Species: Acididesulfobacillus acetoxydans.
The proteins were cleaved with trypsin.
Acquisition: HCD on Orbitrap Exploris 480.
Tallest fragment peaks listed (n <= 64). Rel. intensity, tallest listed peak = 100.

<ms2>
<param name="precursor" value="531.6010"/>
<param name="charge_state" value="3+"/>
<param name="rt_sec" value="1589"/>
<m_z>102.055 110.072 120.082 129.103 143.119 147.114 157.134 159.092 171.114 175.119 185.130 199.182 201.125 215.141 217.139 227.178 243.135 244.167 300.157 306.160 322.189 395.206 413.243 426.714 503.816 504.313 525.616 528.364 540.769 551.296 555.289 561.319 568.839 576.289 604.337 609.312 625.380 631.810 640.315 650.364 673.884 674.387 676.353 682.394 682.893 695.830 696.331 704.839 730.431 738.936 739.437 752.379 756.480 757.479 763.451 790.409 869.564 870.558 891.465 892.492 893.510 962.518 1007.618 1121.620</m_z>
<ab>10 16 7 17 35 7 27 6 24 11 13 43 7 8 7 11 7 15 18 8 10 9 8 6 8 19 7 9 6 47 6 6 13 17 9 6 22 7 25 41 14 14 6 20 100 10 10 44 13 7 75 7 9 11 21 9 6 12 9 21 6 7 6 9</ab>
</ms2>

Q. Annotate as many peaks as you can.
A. y1 +R = 175.119; y2 +M = 306.160; y6^2+ = 426.714; y8^2+ +LD = 540.769; y9^2+ +A = 576.289; y10^2+ +Q = 640.315; y11^2+ +E = 704.839; b2 +AL = 185.130; y10-17^2+ = 631.810; y11-18^2+ = 695.830; y11-17^2+ = 696.331; y12-18^2+ = 752.379; a2 = 157.134; immonium E = 102.055; immonium F = 120.082

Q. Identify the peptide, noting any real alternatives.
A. ALEQALDRFNEMR
Conf.: 0.99
Likely also present: GLELVGVGYR/2 at m/z 531.80, with b2 = 171.114; b3 = 300.157; y3 = 395.206; b4 = 413.243; y5 = 551.296; y6 = 650.364; y7 = 763.451; y8 = 892.492